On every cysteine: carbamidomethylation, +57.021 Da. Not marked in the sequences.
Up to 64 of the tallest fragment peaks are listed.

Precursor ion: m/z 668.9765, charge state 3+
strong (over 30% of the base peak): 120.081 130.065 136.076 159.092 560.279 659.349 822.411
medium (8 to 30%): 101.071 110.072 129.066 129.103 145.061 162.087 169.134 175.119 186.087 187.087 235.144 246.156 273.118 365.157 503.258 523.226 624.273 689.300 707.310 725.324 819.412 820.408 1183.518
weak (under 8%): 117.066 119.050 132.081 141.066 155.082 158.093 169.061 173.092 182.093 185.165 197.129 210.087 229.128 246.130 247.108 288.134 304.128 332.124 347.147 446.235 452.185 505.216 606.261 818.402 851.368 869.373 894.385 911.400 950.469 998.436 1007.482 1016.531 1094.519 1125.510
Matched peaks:
  175.119 y1 +R
  246.156 y2 +A
  446.235 y4 +AE
  503.258 y5 +G
  560.279 y6 +G
  659.349 y7 +V
  822.411 y8 +Y
  950.469 y9 +Q
  1007.482 y10 +G
  1094.519 y11 +S
  365.157 b3 +(+42.01)-NAH
  452.185 b4 +S
  523.226 b5 +A
  624.273 b6 +T
  725.324 b7 +T
  911.400 b8 +W
  998.436 b9 +S
  1183.518 b11 +GQ
  158.093 y1-NH3
  229.128 y2-NH3
  210.087 b2-H2O
  347.147 b3-H2O
  505.216 b5-H2O
  606.261 b6-H2O
  304.128 b6-NH3²⁺
  707.310 b7-H2O
  129.066 a1
  117.066 internal SG-CO
  145.061 internal SG
  155.082 internal AT-H2O
  173.092 internal AT
  186.087 internal GQ
  273.118 internal SGQ
  288.134 internal TW
  101.071 Imm-Q
  110.072 Imm-H
  136.076 Imm-Y
  159.092 Imm-W
Potential peptides:
  (+42.01)-NAHSATTWSGQYVGGAEAR [fair, 65%]

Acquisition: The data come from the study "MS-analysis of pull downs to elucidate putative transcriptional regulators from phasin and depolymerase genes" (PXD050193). Sample origin: Cupriavidus necator H16. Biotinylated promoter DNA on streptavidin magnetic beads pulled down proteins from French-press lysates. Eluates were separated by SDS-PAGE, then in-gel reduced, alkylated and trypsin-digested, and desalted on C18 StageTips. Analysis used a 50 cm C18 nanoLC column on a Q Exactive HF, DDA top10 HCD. Sample details: strain: Re2058/pCB113 (derived from H16); material: promoter pull-down eluate from crude protein extract; medium: mineral salts medium with canola oil and urea; treatment: promoter DNA pull-down. Cleaved with trypsin. Tandem mass spectra were obtained on Q Exactive HF. Fragments with a clear isotope pattern were recalculated as singly charged ions.